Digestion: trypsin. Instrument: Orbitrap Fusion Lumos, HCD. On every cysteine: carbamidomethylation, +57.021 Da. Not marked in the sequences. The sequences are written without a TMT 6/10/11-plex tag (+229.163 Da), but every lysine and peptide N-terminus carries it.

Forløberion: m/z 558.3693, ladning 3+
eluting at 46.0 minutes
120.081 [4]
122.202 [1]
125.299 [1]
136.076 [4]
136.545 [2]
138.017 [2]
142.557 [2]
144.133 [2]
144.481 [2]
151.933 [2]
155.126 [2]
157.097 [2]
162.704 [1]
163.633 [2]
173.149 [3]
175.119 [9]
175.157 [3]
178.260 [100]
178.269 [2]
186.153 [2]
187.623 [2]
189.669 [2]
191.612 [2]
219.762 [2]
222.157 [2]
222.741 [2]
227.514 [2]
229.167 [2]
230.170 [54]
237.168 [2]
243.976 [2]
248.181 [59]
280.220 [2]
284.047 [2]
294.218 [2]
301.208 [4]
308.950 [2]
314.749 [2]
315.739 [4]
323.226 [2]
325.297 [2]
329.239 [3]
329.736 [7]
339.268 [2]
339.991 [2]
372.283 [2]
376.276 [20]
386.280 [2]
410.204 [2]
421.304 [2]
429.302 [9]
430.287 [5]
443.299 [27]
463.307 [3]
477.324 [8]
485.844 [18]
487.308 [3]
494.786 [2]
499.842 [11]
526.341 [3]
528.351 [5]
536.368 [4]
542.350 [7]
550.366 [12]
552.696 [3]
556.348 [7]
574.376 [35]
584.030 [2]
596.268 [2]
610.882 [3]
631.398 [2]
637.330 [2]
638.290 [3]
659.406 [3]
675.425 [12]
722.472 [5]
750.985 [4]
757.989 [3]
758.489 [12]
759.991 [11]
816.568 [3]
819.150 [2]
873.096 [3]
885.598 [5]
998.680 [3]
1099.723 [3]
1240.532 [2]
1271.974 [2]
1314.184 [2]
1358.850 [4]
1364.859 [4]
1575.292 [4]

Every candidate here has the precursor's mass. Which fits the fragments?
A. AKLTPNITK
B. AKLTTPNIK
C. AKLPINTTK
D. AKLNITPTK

Pick D, AKLNITPTK. Matches among the b and y ions: 6 for A, 4 for B, 5 for C and 13 for D.

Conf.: 0.99
Marked peaks: cleaved tag 230.170, b1 301.208, b2(2+) 329.736, y1 376.276, b3(2+) 386.280, b4(2+) 443.299, y2 477.324, b5(2+) 499.842, b6(2+) 550.366, p-NH3(3+) 552.696, y3 574.376, y4 675.425, b4 885.598, b5 998.680, b6 1099.723